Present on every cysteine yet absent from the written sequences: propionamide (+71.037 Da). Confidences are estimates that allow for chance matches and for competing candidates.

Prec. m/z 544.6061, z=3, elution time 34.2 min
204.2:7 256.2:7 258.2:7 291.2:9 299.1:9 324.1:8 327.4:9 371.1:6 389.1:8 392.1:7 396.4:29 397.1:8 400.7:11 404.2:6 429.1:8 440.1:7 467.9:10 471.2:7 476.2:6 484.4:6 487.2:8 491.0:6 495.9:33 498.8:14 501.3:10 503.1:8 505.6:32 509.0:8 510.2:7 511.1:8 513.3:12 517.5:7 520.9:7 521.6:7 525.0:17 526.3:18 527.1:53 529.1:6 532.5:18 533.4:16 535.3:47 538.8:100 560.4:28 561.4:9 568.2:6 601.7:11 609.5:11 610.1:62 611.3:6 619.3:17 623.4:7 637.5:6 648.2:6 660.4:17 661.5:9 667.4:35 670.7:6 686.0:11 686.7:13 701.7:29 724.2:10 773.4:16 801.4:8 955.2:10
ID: QGIDVKENENFNPK, probability 99%
PTMs: none
Formula: C70H110N20O25
Calculated monoisotopic mass: 1630.7951 Da
Intensity explained: 34%
Backbone bonds with an ion: 6 of 13
Taxon: Eubacterium maltosivorans
Residues the ladder does not order: Q1-G2, K6-E9, F11-K14
Peak labels: y4 = 505.6; y5 = 619.3; y9^2 = 560.4; y10^2 = 610.1; y11^2 = 667.4; y12^2 = 724.2; b3 = 299.1; b5 = 513.3; b6-H2O = 623.4; b12-H2O^2 = 686.0; p-H2O^3 = 538.8

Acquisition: The sample under study is from Eubacterium maltosivorans. Sample details: material: cells; time: late exponential phase. The protease used was trypsin. Peptides were fragmented with CID and the spectra were recorded on LTQ Orbitrap. MS2 resolution: low (0.5 m/z tolerance).